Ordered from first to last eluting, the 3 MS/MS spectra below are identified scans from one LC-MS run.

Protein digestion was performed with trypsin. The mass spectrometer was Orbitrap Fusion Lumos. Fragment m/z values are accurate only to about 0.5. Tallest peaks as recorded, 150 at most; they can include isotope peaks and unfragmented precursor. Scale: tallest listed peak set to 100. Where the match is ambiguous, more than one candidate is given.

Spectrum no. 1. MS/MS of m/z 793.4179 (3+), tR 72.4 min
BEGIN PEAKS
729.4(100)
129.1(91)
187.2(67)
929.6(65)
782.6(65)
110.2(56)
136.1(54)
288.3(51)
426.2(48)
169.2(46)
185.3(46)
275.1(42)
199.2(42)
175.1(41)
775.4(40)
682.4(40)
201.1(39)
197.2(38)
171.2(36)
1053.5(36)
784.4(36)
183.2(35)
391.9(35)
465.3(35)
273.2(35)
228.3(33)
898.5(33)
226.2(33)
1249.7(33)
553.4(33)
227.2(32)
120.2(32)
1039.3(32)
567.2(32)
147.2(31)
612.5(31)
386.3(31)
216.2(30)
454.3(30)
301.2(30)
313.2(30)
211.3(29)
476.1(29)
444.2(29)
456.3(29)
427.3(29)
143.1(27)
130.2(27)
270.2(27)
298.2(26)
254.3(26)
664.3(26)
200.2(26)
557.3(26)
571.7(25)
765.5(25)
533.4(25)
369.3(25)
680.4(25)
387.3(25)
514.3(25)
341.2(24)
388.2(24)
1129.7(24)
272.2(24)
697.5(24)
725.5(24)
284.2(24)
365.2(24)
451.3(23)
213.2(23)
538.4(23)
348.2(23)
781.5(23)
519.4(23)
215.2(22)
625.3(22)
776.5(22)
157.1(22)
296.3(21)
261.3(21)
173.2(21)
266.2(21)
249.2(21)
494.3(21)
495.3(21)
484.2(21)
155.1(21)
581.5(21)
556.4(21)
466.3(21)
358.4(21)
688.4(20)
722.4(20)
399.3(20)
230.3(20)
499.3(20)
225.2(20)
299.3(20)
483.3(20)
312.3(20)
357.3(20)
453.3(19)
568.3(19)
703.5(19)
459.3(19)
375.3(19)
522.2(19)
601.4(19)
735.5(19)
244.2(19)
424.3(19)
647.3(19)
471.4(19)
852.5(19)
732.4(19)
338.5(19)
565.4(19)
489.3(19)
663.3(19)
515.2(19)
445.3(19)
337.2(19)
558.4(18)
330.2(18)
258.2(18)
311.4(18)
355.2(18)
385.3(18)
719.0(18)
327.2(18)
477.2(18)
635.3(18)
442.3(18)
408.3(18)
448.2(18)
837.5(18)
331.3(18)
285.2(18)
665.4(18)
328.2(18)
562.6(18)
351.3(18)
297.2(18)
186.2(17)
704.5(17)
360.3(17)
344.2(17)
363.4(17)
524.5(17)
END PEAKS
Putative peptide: RVVVTGLGM[Oxidation]LSPVGNTVESTW[Dioxidation]K (strong, 90%)
Chemical formula: C103H172N28O34S; Precursor error: +0.3 ppm; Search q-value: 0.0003
What each peak is: {"129.1": "a1 or y1-H2O", "929.6": "b9", "782.6": "b8", "682.4": "y5", "1053.5": "y9", "183.2": "y2++", "391.9": "b8++", "465.3": "b9++", "228.3": "a2", "1249.7": "y11", "553.4": "y4", "147.2": "y1", "612.5": "b6", "454.3": "b4", "1129.7": "b11", "725.5": "b7 or y13++", "365.2": "y2", "781.5": "y6", "625.3": "y11++", "565.4": "b11++", "355.2": "b3"}

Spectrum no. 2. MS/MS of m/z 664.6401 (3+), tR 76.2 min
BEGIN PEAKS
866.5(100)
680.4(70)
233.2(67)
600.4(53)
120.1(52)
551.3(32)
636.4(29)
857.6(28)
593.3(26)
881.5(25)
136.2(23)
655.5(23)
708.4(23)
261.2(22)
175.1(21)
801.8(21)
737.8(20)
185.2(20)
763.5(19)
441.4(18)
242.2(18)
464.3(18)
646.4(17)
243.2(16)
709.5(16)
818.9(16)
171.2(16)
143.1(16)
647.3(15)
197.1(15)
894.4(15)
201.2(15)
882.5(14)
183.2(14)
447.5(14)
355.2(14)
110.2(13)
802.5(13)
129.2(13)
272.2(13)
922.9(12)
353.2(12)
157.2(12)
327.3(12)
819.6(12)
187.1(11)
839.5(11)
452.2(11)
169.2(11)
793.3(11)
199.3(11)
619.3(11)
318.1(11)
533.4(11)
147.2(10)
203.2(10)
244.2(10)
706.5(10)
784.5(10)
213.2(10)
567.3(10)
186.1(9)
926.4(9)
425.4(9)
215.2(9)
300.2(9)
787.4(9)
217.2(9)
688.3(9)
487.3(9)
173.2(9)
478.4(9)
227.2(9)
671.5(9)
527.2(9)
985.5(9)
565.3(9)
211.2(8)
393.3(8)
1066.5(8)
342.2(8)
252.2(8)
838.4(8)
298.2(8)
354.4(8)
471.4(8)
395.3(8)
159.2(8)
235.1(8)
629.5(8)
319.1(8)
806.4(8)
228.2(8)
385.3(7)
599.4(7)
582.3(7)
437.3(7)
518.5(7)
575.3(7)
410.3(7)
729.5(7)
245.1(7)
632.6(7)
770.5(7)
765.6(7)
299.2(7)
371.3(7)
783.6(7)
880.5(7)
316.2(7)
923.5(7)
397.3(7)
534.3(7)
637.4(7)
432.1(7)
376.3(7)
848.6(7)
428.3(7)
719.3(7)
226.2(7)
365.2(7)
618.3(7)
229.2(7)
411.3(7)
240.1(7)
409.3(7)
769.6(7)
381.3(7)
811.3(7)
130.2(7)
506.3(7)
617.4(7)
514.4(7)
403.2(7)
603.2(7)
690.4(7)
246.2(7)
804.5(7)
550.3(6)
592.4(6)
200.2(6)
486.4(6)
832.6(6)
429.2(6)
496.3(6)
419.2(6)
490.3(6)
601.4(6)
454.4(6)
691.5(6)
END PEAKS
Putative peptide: FIEQDPEGQYGLEAAFR with a sodium ion in place of a proton (+21.982 Da); the site is not settled (strong, 90%)
What each peak is: {"866.5": "y15++", "680.4": "y12++", "233.2": "a2", "120.1": "imm F", "593.3": "y5", "136.2": "imm Y", "261.2": "b2", "175.1": "y1", "801.8": "y14++", "737.8": "y13++", "763.5": "y7", "464.3": "y4", "922.9": "y16++", "706.5": "y6", "393.3": "y3", "1066.5": "b9", "575.3": "y5-H2O"}

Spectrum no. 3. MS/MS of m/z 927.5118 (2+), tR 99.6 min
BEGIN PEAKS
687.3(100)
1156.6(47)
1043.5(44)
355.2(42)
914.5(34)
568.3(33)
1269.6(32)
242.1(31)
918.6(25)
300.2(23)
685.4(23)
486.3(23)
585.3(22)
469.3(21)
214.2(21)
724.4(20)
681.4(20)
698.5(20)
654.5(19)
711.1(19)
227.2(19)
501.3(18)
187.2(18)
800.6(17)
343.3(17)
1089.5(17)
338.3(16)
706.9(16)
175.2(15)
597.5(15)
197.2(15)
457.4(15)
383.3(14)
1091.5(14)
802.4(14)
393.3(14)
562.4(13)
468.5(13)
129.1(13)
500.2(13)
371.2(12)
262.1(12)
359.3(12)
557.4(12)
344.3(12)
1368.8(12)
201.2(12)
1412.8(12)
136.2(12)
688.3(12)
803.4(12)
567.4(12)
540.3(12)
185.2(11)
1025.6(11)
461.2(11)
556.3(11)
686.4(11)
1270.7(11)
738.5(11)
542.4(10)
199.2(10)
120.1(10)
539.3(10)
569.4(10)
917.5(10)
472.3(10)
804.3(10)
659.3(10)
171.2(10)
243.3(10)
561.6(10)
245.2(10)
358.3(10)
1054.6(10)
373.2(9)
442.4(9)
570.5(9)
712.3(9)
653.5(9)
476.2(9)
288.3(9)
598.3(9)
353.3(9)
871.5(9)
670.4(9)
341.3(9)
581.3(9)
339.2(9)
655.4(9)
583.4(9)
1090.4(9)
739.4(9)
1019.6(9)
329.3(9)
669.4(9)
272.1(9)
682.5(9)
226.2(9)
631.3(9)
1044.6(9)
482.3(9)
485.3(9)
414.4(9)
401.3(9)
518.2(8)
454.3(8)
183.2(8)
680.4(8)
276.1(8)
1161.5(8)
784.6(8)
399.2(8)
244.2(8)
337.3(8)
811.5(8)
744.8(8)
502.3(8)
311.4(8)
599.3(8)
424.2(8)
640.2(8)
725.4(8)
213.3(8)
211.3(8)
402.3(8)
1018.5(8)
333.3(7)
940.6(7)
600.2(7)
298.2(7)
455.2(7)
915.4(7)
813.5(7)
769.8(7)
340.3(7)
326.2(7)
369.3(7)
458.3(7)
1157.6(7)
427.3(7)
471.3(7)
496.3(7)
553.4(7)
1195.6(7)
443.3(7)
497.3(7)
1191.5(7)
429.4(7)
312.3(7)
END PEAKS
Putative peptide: QLLMVLLENIPEQSAR (very strong, 98%)
Chemical formula: C81H140N22O25S; Precursor error: +0.5 ppm; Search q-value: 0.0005
What each peak is: {"687.3": "y6", "1156.6": "y10", "1043.5": "y9", "355.2": "b3", "914.5": "y8", "568.3": "b5-NH3", "1269.6": "y11", "242.1": "b2", "918.6": "prec-H2O++", "486.3": "b4", "585.3": "b5", "469.3": "b4-NH3", "214.2": "a2", "681.4": "b6-NH3", "698.5": "b6", "800.6": "y7", "338.3": "b3-NH3", "175.2": "y1", "557.4": "a5", "1368.8": "y12", "688.3": "y6 isotope", "567.4": "b5-H2O", "461.2": "y4", "1270.7": "y11 isotope", "569.4": "b5-NH3 isotope", "1054.6": "b9", "670.4": "y6-NH3 or a6", "682.5": "b6-NH3 isotope", "1044.6": "y9 isotope", "680.4": "b6-H2O", "337.3": "b3-H2O", "811.5": "b7", "333.3": "y3", "940.6": "b8", "915.4": "y8 isotope", "1157.6": "y10 isotope"}